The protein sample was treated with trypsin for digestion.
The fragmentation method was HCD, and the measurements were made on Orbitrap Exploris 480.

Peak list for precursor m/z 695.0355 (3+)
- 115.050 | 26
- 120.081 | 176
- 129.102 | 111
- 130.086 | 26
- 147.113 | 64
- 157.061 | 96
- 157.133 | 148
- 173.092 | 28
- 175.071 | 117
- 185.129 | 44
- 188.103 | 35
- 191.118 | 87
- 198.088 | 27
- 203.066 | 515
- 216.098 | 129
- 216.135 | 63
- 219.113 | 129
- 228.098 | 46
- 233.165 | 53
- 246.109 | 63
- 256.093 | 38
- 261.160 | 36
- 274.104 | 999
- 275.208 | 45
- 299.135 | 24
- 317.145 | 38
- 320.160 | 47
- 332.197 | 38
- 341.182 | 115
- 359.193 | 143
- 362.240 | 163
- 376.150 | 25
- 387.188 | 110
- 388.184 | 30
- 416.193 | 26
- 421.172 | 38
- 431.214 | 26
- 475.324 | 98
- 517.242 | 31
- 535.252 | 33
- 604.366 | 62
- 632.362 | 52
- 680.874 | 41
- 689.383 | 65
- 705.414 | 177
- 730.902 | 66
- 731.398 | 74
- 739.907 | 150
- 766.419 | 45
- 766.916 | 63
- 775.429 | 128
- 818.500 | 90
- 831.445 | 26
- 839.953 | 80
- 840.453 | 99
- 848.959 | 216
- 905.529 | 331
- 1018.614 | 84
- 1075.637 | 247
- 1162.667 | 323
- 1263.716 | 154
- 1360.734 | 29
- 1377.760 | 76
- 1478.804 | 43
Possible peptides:
* SDAIFATNTSGLSITEISKK 99%
Modified residues: none
Formula: C90H151N23O33
Theoretical neutral mass: 2082.0845 Da
Matched intensity: 93%
Observed mass: 2082.085 Da
Stretches of unproven order: S1-D2
Annotation: 120.081: Imm-F, 129.102: y1-18, 130.086: y1-17, 147.113: y1, 157.133: internal AI-28, 173.092: internal AT, 175.071: a2, 185.129: internal AI, 188.103: internal TN-28, 191.118: internal FA-28, 198.088: internal TN-18, 203.066: b2, 216.098: internal TN, 216.135: internal SK, 219.113: internal FA, 233.165: internal IF-28, 246.109: a3, 256.093: b3-18, 261.160: internal IF, 274.104: b3, 275.208: y2, 299.135: internal TNT-18, 317.145: internal TNT, 320.160: internal FAT, 332.197: internal AIF, 359.193: a4, 362.240: y3, 387.188: b4, 388.184: internal ATNT, 431.214: internal SITE, 475.324: y4, 604.366: y5, 632.362: y12^2, 680.874: y13-17^2, 689.383: y13^2, 705.414: y6, 730.902: y14-18^2, 731.398: y14-17^2, 739.907: y14^2, 766.419: y15-18^2, 766.916: y15-17^2, 775.429: y15^2, 818.500: y7, 839.953: y16-18^2, 840.453: y16-17^2, 848.959: y16^2, 905.529: y8, 1018.614: y9, 1075.637: y10, 1162.667: y11, 1263.716: y12, 1360.734: y13-17, 1377.760: y13, 1478.804: y14